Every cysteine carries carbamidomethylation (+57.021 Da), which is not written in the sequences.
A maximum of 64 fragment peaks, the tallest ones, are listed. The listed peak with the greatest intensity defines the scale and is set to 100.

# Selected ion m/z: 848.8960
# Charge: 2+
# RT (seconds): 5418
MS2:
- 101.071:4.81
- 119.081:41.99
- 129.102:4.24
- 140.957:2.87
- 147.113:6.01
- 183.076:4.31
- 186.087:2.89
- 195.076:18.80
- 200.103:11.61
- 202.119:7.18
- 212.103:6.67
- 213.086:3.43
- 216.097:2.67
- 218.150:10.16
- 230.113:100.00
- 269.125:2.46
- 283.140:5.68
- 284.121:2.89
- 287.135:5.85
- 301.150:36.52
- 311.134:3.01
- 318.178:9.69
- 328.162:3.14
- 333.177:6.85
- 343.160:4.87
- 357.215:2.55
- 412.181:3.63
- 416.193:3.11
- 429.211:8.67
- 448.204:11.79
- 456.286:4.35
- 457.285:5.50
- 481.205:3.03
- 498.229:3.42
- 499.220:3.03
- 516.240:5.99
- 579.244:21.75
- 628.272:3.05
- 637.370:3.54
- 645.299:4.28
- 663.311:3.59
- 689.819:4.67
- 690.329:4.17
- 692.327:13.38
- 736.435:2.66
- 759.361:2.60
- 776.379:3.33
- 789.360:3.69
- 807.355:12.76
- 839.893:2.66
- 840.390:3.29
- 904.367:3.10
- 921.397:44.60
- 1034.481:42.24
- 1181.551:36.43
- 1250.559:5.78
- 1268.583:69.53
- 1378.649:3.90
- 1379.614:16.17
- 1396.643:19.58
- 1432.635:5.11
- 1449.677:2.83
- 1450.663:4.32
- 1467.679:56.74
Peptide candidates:
#1 TQAQSFINDIMDDAK - 99%
Mods: none; Chemical formula: C71H113N19O27S; Explained intensity: 82%; Bonds covered: 13 of 14; Neutral mass: 1695.777 Da
Ion assignments: y_1 147.113, y_2 218.150, y_3 333.177, y_4 448.204, y_5 579.244, y_6 692.327, y_7 807.355, y_8 921.397, y_9 1034.481, y_10 1181.551, y_11 1268.583, y_12 1396.643, y_13 1467.679, b_2 230.113, b_3 301.150, b_4 429.211, b_5 516.240, b_6 663.311, y_1-H2O 129.102, y_8-NH3 904.367, y_12-NH3 1379.614, y_12-H2O^2 689.819, y_13-H2O 1449.677, y_13-NH3 1450.663, b_2-H2O 212.103, b_2-NH3 213.086, b_3-H2O 283.140, b_3-NH3 284.121, b_4-NH3 412.181, b_5-H2O 498.229, b_5-NH3 499.220, b_6-H2O 645.299, b_7-NH3 759.361, a_2 202.119, precursor-H2O^2 839.893, precursor-NH3^2 840.390, internal QA 200.103, internal QS 216.097, internal AQS-H2O 269.125, internal AQS 287.135, internal QAQ 328.162, internal IND 343.160, imm(Q) 101.071

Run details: Protein digestion was performed with trypsin. MS2 spectra: HCD, acquired on Orbitrap Exploris 480.